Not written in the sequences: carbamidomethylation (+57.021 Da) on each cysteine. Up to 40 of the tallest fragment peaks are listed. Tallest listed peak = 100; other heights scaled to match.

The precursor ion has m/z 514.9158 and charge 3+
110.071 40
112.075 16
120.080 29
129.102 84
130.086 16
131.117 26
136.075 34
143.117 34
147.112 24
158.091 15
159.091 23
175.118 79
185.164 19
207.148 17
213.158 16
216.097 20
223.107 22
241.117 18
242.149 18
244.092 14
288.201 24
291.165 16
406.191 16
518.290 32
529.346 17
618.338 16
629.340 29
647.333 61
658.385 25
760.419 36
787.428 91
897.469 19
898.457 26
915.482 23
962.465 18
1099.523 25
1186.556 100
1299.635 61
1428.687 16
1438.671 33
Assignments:
| m/z | ion |
|---|---|
| 175.118 | y1 |
| 962.465 | y7 |
| 1099.523 | y8 |
| 1186.556 | y9 |
| 1299.635 | y10 |
| 1428.687 | y11 |
| 244.092 | b2 |
| 158.091 | y1-NH3 |
| 216.097 | a2 |
| 110.071 | Imm-H |
Putative peptide: NEISHLREEMER - secure
Mods: none; Formula: C62H103N21O23S; Precursor error: -0.0 ppm; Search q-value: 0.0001; Protein's organism: Mus musculus; Order taken from the database: L6-E11

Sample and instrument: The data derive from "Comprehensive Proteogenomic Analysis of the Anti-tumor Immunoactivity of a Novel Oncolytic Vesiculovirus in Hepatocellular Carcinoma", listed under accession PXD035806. Species of origin: Mus musculus. Sample details: extract: FFPE tissue, SDS lysis, FASP trypsin digestion. The peptides come from proteins digested with trypsin. Spectrometer: Orbitrap Exploris 480.